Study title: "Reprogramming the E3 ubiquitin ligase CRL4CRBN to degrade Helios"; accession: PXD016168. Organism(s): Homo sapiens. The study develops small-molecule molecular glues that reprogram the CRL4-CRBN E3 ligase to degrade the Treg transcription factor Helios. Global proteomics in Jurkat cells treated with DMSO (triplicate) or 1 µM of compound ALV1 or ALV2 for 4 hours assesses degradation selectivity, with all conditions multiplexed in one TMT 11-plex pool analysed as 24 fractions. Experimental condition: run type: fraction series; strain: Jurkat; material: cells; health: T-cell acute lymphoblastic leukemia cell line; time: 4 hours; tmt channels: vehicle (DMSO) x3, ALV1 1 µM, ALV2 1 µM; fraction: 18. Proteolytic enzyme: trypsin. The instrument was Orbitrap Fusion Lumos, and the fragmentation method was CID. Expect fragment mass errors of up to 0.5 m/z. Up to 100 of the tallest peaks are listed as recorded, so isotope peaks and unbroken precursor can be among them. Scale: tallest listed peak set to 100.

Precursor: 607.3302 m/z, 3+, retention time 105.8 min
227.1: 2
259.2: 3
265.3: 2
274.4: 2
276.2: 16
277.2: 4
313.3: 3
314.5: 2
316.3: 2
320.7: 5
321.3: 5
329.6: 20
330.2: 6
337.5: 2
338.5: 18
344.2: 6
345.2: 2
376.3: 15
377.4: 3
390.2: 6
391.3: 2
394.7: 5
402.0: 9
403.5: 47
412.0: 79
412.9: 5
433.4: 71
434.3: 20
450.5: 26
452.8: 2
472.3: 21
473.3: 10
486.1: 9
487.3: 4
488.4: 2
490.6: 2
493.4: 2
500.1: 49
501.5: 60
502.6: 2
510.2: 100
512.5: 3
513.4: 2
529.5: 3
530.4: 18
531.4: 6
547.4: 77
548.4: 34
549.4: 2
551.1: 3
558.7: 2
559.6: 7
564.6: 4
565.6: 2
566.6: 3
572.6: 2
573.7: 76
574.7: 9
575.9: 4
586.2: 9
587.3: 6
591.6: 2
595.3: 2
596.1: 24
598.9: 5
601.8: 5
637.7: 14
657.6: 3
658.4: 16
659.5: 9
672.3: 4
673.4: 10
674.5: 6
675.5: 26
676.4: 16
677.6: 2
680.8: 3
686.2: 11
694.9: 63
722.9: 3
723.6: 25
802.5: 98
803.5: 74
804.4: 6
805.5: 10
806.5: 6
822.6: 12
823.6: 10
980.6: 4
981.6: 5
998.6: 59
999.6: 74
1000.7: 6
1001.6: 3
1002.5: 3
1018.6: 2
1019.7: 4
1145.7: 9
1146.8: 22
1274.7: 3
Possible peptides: {"(tmt)-EQWEPVFQNGK(tmt)": 0.99}
Modifications: a TMT 6/10/11-plex tag on the N-terminus and a TMT 6/10/11-plex tag on K11; Molecular formula: C78[13C]8H128N18[15N]2O23; Calculated monoisotopic mass: 1818.9670 Da; Precursor mass error: +1.0 ppm; Matched intensity: 55%; Bonds covered: 8 of 10; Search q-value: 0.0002; Protein match: Protein FRG1 (FRG1, Q14331); Neutral mass: 1818.969 Da
Fragment annotation: y3++ = 274.4, y4++ = 338.5, y1+ = 376.3, y1+ isotope = 377.4, b4++ = 402.0, y5++ = 412.0, y2+ = 433.4, y2+ isotope = 434.3, b5++ = 450.5, b6++ = 500.1, y7++ = 510.2, y3-H2O+ = 529.5, y3-NH3+ = 530.4, y3-NH3+ isotope = 531.4, y3+ = 547.4, y3+ isotope = 548.4, b7++ = 573.7, b8++ = 637.7, y4-NH3+ or y9-H2O++ = 658.4, b3+ = 673.4, y4+ = 675.5, b4+ = 802.5, y5-NH3+ = 805.5, y5-NH3+ isotope = 806.5, y5+ = 822.6, b6-H2O+ = 980.6, b6+ = 998.6, y7+ = 1018.6, b7+ = 1145.7